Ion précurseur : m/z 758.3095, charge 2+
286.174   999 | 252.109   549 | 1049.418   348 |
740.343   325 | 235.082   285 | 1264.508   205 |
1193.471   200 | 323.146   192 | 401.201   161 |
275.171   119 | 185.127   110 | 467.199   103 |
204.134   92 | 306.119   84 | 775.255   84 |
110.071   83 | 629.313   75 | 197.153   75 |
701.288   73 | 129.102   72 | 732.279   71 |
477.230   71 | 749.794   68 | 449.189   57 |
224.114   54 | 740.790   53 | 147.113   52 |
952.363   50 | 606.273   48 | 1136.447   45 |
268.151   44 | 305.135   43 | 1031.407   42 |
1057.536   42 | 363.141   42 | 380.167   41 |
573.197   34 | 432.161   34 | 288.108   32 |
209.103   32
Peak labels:
ion	m/z
y1	147.113
y2	204.134
y3	275.171
y5	477.230
y6	606.273
y9	952.363
y10	1049.418
y11	1136.447
y12	1193.471
y13	1264.508
y14++	701.288
b2	252.109
b3	323.146
b4	380.167
b5	467.199
y1-H2O	129.102
y10-H2O	1031.407
b2-NH3	235.082
b3-H2O	305.135
b3-NH3	306.119
b4-NH3	363.141
b5-H2O	449.189
a2	224.114
parent-NH3++	749.794
internal HA	209.103
internal PGC[+57.0215]EE	573.197
Imm-H	110.071
Candidate peptides:
1) NHAGSPGC[+57.0215]EESDAGK, 0.99
Modified residues: carbamidomethylation on C8
Bond coverage: 11 of 14
Source protein: Caspase-2 (CASP2, P42575)
Measured neutral mass: 1514.604 Da

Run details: Taxon: Homo sapiens. Conditions of this sample: strain: HEK293; material: cells; extract: total proteome; method: SILAC labelling; fraction: 05. Protein cleavage by trypsin. Precursor fragmentation: HCD.